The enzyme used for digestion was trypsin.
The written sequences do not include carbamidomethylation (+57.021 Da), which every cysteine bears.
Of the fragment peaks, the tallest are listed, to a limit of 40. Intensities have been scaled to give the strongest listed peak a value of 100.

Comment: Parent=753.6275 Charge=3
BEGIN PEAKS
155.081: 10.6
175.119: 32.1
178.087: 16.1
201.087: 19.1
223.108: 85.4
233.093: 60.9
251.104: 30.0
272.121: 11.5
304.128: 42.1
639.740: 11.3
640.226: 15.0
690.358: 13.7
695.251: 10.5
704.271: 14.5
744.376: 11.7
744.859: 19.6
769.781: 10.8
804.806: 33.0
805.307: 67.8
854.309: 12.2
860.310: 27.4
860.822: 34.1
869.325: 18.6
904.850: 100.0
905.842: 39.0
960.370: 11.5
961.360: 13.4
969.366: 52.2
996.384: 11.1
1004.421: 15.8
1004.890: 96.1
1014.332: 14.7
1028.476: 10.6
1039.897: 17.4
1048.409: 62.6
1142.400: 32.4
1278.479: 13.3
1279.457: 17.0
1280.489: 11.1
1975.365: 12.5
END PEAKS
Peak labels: y(1) (175.119); y(6) (854.309); y(7) (1014.332); y(8) (1142.400); y(9) (1279.457); y(9)(2+) (640.226); y(10)(2+) (704.271); y(11)(2+) (769.781); y(12)(2+) (805.307); y(13)(2+) (869.325); y(14)(2+) (904.850); y(15)(2+) (969.366); y(16)(2+) (1004.890); y(17)(2+) (1048.409); b(2) (251.104); y(10)-18(2+) (695.251); y(13)-18(2+) (860.310); y(13)-17(2+) (860.822); y(15)-18(2+) (960.370); y(16)-17(2+) (996.384); y(17)-17(2+) (1039.897); b(2)-18 (233.093); b(3)-18 (304.128); a(2) (223.108); internal AE (201.087); internal AEA (272.121)
Call: YSAEAQAMQHQCTCCQ[Deamidated]ER (fairly high, 95%)
Modified residues: deamidation on Q16; Elemental formula: C87H135N29O34S4; Monoisotopic mass: 2257.8609 Da; Precursor error: -0.1 ppm; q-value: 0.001; From protein: Mucin-5B (MUC5B, Q9HC84); Residues whose order the peaks leave open: T13-E17